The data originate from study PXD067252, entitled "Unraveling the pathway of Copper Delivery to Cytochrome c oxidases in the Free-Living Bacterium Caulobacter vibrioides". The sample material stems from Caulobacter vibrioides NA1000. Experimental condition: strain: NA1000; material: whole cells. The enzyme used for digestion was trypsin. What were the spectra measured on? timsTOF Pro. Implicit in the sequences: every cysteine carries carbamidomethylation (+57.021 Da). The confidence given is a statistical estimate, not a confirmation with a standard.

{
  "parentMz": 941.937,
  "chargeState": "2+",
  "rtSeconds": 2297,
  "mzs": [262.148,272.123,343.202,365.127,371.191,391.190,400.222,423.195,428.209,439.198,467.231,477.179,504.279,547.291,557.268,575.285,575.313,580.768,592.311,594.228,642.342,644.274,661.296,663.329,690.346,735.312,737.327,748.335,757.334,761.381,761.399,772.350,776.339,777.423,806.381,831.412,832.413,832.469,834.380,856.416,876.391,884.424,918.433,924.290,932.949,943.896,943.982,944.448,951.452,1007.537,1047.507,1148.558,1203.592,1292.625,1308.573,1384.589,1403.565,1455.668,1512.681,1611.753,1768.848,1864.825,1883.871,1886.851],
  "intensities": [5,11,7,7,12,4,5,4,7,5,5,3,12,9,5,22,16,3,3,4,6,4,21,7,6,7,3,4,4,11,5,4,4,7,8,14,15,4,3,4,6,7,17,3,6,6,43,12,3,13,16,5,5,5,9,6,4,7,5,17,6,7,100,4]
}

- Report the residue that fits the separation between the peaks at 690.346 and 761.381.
  The match is alanine (A): gap 71.035, residue mass 71.037.

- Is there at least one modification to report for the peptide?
  Yes, this peptide carries deamidation on N1.

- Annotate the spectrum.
  b6	575.285
y15	1611.753
y5	575.313
y10	1047.507
y8	832.413
y4	504.279
b4	371.191
b3	272.123
y7	761.381
a6	547.291
b13	1308.573
y15²⁺	806.381
y17²⁺	884.424
b5	428.209
GFC internal	365.127
y13	1455.668
b7	735.312
y6	690.346
y2	262.148
y11	1148.558
b6-H2O	557.268
a5	400.222
y14	1512.681
y3	391.190
y14-NH3²⁺	748.335
CTQS internal	477.179

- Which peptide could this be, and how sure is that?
  N(+0.98)GVVGFCTQSAADALESR
Estimated confidence: 98%

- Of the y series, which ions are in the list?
  y2, y3, y4, y5, y6, y7, y8, y10, y11, y13, y14, y15 and y17.

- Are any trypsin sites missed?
  Missed sites: 0.